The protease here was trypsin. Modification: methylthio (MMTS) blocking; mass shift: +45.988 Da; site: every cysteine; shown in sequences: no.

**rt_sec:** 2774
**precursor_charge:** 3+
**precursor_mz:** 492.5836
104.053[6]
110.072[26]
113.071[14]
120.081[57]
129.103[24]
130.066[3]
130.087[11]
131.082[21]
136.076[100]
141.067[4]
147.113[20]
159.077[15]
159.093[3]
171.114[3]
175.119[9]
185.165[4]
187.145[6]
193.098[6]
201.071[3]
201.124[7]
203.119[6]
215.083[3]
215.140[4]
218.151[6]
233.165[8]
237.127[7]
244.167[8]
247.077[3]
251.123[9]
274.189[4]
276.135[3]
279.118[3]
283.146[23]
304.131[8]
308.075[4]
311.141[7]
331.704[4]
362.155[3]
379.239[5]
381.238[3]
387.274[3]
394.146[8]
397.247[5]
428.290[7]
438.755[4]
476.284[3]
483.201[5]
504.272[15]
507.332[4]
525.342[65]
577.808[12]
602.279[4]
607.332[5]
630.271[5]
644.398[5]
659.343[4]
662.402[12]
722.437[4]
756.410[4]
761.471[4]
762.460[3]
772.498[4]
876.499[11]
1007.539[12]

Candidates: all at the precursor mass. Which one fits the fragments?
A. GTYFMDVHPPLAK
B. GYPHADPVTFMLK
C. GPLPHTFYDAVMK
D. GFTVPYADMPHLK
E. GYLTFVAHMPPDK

Option: A; peptide: GTYFMDVHPPLAK. Matches among the b and y ions: 15 for A, 1 for B, 1 for C, 1 for D and 1 for E.

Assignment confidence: 99%
Peak labels:
147.113,y1
218.151,y2
428.290,y4
525.342,y5
662.402,y6
331.704,y6++
761.471,y7
381.238,y7++
876.499,y8
438.755,y8++
1007.539,y9
504.272,y9++
577.808,y10++
659.343,y11++
159.077,b2
129.103,y1-H2O
130.087,y1-NH3
201.124,y2-NH3
141.067,b2-H2O
304.131,b3-H2O
131.082,a2
247.077,int(MD)
251.123,int(FM-CO)
279.118,int(FM)
283.146,int(YF-CO)
311.141,int(YF)
379.239,int(PPLA)
394.146,int(FMD)
483.201,int(MDVH)
104.053,M immonium
110.072,H immonium
120.081,F immonium
136.076,Y immonium